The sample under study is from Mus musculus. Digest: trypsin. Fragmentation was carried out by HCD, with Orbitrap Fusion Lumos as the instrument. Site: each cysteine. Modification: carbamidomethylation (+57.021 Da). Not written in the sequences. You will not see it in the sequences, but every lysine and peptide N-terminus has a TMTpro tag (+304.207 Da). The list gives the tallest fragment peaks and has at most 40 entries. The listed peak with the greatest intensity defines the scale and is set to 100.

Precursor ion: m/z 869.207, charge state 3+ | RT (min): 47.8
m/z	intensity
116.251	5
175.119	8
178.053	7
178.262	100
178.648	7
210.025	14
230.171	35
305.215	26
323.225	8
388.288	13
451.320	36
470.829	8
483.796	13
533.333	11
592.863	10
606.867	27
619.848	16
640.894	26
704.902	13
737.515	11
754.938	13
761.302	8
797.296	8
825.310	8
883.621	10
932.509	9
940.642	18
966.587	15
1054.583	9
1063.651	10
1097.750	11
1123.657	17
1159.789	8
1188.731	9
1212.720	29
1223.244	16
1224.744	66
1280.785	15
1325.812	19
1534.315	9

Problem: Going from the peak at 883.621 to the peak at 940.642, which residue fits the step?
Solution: They sit 57.021 apart, and that matches glycine (G) (residue mass 57.021).

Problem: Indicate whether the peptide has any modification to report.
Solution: No reportable modification.

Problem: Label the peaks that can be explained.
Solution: 451.320 -> y1 +K, 883.621 -> y2 +K, 940.642 -> y3 +G, 470.829 -> y3(2+), 1280.785 -> y6 +PQD, 640.894 -> y6(2+), 966.587 -> b3 +NKD, 483.796 -> b3(2+), 533.333 -> b4(2+) +V, 1212.720 -> b5 +F, 606.867 -> b5(2+), 1325.812 -> b6 +I, 305.215 -> whole tag

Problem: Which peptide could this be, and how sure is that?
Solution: NKDVFIPQDGKK (highly likely, 90%)